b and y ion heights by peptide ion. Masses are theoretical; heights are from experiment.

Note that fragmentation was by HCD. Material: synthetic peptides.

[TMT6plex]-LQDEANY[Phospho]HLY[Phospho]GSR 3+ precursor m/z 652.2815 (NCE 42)
175.119   57 y1
262.151   10 y2
319.172   28 y3
343.254   33 b1
406.676   20 y6++
471.313   32 b2
528.191   11 y7++
562.202   54 y4
586.340   100 b3
675.286   87 y5
715.382   62 b4
786.419   29 b5
812.345   33 y6
900.462   51 b6
1055.375   5 y7
1143.492   11 b7
1169.418   4 y8

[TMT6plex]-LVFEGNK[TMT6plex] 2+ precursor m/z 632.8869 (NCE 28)
343.254   100 b1
376.276   17 y1
442.323   68 b2
490.319   6 y2
547.340   51 y3
589.391   18 b3
676.383   21 y4
718.434   23 b4
823.451   35 y5
889.498   4 b6
922.520   31 y6

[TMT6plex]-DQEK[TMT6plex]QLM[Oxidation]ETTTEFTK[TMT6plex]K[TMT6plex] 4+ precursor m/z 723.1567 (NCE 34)
345.197   10 b1
367.270   2 y2++
376.276   9 y1
417.794   2 y3++
473.256   2 b2
480.282   5 b4++
491.328   7 y4++
544.311   11 b5++
555.850   2 y5++
600.853   8 b6++
602.298   3 b3
606.374   4 y6++
656.897   4 y7++
707.421   100 y8++
733.534   1 y2
763.443   1 y13+++
771.943   3 y9++
834.581   2 y3
981.650   2 y4
1257.672   2 b15++

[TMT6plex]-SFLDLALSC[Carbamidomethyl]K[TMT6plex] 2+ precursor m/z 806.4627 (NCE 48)
317.202   72 b1
376.276   21 y1
464.271   38 b2
536.306   12 y2
577.355   13 b3
623.338   16 y3
692.382   100 b4
736.422   6 y4
805.466   18 b5
807.460   4 y5
876.503   11 b6
920.544   3 y6
989.587   1 b7
1035.571   1 y7

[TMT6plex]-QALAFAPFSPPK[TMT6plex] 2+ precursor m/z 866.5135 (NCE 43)
358.229   94 b1
376.276   60 y1
429.266   100 b2
473.328   54 y2
542.350   83 b3
570.381   35 y3
613.387   82 b4
657.413   11 y4
760.456   30 b5
804.482   1 y5
831.493   13 b6
901.534   3 y6